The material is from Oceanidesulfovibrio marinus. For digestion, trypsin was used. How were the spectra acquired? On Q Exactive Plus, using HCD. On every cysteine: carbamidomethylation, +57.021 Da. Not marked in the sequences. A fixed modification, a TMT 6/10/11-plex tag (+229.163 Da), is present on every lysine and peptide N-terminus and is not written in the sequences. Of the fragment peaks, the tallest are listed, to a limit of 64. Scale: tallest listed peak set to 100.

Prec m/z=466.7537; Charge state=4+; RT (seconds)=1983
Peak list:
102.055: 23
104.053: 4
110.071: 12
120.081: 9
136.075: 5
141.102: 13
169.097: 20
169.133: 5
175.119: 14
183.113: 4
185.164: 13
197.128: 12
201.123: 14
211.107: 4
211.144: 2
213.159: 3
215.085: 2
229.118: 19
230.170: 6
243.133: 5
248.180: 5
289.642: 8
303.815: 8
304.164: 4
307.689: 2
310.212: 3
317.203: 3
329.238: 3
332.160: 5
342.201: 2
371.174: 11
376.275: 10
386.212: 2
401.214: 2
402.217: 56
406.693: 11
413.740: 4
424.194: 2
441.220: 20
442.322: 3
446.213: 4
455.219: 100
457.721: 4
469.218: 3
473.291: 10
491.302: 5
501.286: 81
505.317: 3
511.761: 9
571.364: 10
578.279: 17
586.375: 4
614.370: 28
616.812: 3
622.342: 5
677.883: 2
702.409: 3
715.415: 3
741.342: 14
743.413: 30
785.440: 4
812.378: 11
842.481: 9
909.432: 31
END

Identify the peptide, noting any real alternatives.
GDVLEVIPAYHHER
Confidence: 99%

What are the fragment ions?
455.219 y7++, 501.286 b3, 402.217 b2, 909.432 y7, 743.413 b5, 614.370 b4, 102.055 immonium E, 169.097 int. PA, 441.220 y3, 229.118 int. EV, 578.279 y4, 741.342 y5, 201.123 int. EV-CO, 175.119 y1, 141.102 int. PA-CO, 185.164 int. VL-CO, 110.071 immonium H, 406.693 y6++, 812.378 y6, 371.174 y5++, 473.291 a3, 511.761 y8++, 842.481 b6, 303.815 y7+++, 289.642 y4++, 230.170 whole tag, 243.133 int. LE, 332.160 int. PAY, 136.075 immonium Y, 304.164 y2, 446.213 y7-H2O++, 211.107 int. EV-H2O, 586.375 a4, 469.218 int. PAYH, 310.212 int. VIP, 616.812 y10-H2O++, 715.415 a5, 213.159 int. VL, 342.201 int. VLE, 211.144 int. IP, 424.194 y3-NH3

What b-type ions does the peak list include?
b2, b3, b4, b5 and b6.

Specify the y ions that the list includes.
y1, y2, y3, y4, y5, y6, y7 and y8.

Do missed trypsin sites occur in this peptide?
None were missed.

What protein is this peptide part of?
UvrABC system protein B (uvrB, A0A6P1ZIX3), residues 197 to 210.